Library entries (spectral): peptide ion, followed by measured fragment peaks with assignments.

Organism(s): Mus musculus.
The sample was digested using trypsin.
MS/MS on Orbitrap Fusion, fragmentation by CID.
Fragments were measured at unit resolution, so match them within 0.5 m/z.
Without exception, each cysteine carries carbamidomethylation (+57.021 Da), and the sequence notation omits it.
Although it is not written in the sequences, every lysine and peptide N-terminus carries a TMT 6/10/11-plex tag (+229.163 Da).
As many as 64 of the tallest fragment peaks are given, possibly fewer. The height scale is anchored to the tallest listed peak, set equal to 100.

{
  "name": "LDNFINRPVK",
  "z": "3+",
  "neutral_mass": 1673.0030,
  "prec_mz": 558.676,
  "mzs": [230.17, 262.73, 276.82, 343.25, 376.44, 455.79, 458.34, 479.57, 480.39, 515.04, 516.54, 521.21, 525.49, 527.66, 533.94, 534.85, 535.98, 536.86, 537.87, 538.97, 540.39, 541.22, 542.59, 543.47, 544.65, 546.60, 547.24, 547.94, 549.68, 550.85, 552.11, 553.44, 554.19, 571.34, 572.42, 573.55, 577.26, 585.49, 590.52, 594.29, 609.03, 609.68, 610.72, 620.85, 635.37, 649.69, 650.38, 653.06, 658.80, 662.65, 663.43, 666.72, 714.02, 719.48, 723.25, 750.77, 751.64, 759.09, 760.08, 760.82, 787.57, 832.52, 840.03, 840.92],
  "intensities": [23, 15, 19, 13, 27, 10, 39, 17, 11, 16, 13, 14, 33, 15, 14, 18, 38, 27, 18, 40, 21, 16, 26, 33, 19, 18, 48, 16, 99, 13, 49, 51, 21, 11, 60, 10, 14, 11, 13, 17, 99, 14, 14, 14, 13, 18, 16, 10, 14, 20, 12, 20, 11, 20, 21, 11, 12, 100, 59, 34, 15, 12, 24, 11],
  "ion": ["", "", "", "b1", "y1", "", "b2", "", "", "", "", "", "", "", "", "", "", "", "", "", "", "", "", "", "", "", "", "", "", "", "y7^2 or b7^2", "", "", "", "b3 or y3", "", "", "", "", "", "y8^2", "", "", "", "", "", "", "", "", "", "", "y9^2", "", "b4", "", "", "", "", "", "", "", "b5", "", ""]
}
Conf.: 99%